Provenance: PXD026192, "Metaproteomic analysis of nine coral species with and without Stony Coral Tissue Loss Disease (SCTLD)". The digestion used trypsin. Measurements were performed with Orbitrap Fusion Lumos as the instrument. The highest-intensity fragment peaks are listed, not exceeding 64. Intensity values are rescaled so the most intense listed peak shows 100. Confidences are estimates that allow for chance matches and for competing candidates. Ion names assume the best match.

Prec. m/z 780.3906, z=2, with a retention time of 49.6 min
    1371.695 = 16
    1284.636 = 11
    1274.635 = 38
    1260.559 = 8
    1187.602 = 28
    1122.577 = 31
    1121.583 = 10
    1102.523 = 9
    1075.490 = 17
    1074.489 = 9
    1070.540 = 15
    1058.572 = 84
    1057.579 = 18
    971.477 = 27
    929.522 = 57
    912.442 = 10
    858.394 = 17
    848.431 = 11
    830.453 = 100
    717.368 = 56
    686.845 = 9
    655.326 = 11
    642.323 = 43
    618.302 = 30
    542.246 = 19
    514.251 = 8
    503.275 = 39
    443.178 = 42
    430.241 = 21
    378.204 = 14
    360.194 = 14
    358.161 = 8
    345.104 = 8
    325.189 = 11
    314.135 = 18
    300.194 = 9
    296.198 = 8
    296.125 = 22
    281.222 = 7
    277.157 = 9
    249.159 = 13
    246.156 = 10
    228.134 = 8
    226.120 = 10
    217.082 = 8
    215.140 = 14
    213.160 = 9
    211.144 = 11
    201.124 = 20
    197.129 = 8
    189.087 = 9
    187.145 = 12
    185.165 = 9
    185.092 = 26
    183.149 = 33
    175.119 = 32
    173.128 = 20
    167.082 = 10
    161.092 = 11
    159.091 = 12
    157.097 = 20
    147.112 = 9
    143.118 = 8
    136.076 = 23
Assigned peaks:
157.097 → internal-SP-CO
159.091 → imm. W
161.092 → a(2)
167.082 → internal-SP-H2O
175.119 → y(1)
185.092 → internal-SP
185.165 → internal-VI-CO
189.087 → b(2)
213.160 → internal-VI
217.082 → internal-SE
246.156 → y(2)
296.125 → internal-PSE-H2O
314.135 → internal-PSE
358.161 → internal-EEV
443.178 → internal-PSEE
503.275 → y(4)
542.246 → internal-PSEEV
618.302 → y(5)
717.368 → y(6)
830.453 → y(7)
929.522 → y(8)
1058.572 → y(9)
1187.602 → y(10)
1274.635 → y(11)
1371.695 → y(12)
Putative IDs:
* TSPSEEVIVDAWAR - confident
Theoretical neutral mass: 1558.7627 Da
Precursor error: +2.5 ppm